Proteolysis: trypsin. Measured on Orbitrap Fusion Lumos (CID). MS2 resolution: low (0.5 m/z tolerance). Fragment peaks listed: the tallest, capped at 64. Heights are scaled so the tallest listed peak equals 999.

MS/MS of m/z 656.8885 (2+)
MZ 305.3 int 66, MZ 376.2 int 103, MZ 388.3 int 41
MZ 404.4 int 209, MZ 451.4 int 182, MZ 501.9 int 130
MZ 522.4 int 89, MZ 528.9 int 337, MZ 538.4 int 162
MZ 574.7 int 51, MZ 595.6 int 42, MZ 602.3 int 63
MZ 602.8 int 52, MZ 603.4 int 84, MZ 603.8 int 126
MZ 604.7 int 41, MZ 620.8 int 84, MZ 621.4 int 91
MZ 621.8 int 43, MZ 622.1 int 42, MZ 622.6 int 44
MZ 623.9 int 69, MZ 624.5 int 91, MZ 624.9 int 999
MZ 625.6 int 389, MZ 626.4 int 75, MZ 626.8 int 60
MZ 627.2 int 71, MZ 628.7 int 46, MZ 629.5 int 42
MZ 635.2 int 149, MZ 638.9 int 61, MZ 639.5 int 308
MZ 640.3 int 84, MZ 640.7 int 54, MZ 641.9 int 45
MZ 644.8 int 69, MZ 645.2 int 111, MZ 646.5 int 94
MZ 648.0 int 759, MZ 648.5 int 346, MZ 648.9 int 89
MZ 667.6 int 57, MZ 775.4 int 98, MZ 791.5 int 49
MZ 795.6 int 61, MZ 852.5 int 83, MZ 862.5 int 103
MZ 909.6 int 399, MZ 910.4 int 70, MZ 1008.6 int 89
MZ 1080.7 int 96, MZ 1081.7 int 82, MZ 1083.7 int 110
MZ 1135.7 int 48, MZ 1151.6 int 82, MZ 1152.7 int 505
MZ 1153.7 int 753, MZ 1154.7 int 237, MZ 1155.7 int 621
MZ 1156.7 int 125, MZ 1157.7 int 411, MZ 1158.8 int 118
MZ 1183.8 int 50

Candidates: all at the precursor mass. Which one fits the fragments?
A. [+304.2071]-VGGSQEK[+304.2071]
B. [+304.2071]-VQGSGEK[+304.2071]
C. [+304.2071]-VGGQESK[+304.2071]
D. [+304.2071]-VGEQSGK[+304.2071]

[+304.2071]-VGGQESK[+304.2071] (C).

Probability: 99%
Matched peaks:
648.0 precursor-H2O++
909.6 y6
404.4 b1
451.4 y1
538.4 y2
376.2 a1
862.5 b6
775.4 b5
646.5 b4
852.5 y5
910.4 y6 iso1
795.6 y4
667.6 y3